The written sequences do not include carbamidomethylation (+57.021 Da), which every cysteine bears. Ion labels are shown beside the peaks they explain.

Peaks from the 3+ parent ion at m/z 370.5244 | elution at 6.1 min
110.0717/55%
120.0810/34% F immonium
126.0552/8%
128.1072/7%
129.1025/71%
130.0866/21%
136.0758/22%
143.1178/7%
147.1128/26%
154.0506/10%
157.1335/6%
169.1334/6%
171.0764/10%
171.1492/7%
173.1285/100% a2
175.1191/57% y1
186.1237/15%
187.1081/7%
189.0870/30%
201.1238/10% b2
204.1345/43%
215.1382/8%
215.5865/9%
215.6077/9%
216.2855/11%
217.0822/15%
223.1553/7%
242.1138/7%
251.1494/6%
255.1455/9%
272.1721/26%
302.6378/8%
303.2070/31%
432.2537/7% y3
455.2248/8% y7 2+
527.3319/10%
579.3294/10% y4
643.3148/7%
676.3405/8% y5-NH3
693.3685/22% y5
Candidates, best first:
1. SLSENFEKR: 99%
Modified residues: none
Precursor error: +0.1 ppm
Bond coverage: 5 of 8
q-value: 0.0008
Stretches of unproven order: S1-L2, S3-E4, E7-K8

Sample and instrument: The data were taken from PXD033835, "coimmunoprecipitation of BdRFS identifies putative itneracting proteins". organism=Brachypodium distachyon. The study looks for proteins that interact with the Brachypodium distachyon Regulator of Stress and Flowering protein (BdRFS) in healthy leaf tissue. An N-terminally His-SUMO-tagged BdRFS, truncated by its first 45 residues to make it soluble, was used as bait for co-immunoprecipitation, and the eluted proteins were identified by LC-MS/MS. Recorded for this sample: material: leaf; health: healthy; extract: co-immunoprecipitation eluate, in-gel trypsin digest. The proteins had been digested by trypsin. Acquisition details: instrument Q Exactive HF, fragmentation HCD.